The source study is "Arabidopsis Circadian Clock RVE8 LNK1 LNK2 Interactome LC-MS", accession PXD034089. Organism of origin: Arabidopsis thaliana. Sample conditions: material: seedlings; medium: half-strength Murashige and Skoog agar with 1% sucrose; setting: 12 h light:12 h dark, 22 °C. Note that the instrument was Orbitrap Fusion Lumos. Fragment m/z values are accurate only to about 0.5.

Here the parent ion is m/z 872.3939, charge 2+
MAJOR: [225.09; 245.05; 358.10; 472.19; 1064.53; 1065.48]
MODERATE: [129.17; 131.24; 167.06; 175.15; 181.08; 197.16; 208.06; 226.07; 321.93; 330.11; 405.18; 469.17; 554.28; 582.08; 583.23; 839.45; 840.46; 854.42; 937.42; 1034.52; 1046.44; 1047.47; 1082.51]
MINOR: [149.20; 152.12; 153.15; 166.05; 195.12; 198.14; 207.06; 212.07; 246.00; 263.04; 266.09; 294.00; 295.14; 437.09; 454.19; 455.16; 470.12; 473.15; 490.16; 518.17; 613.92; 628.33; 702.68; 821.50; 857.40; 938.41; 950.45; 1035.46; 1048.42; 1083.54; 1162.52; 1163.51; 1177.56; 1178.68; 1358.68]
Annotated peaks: {"175.15": "y1 +R", "472.19": "y4 +PSL", "937.42": "y8", "1065.48": "y9 +Q", "1162.52": "y10 +P", "225.09": "b2 +SH", "469.17": "b4 +PM[+15.9949]", "358.10": "y3-NH3", "454.19": "y4-H2O", "455.16": "y4-NH3", "628.33": "y6-H3PO4", "839.45": "y8-H3PO4", "1064.53": "y10-H3PO4", "1177.56": "y11-H3PO4", "207.06": "b2-H2O", "208.06": "b2-NH3", "1358.68": "b13-H3PO4", "197.16": "a2", "294.00": "a3", "554.28": "a5", "582.08": "y10²⁺ or b5", "470.12": "b4+i", "473.15": "y4+i", "938.41": "y8+i", "1163.51": "y10+i", "1178.68": "y11-H3PO4+i"}
Leading candidate: SHPM[+15.9949]IPQPNSS[+79.9663]PSLR
How sure: 85%
Not ruled out: SHPM[+15.9949]IPQPNS[+79.9663]SPSLR (confidence 10%)
Same sequence; the site is what is uncertain.
Chemical formula: C70H115N22O26PS | Backbone bonds with an ion: 7 of 14 | Organism: Arabidopsis thaliana | Measured neutral mass: 1742.773 Da | Order taken from the database: S1-H2, P3-M4, P8-S11, P12-L14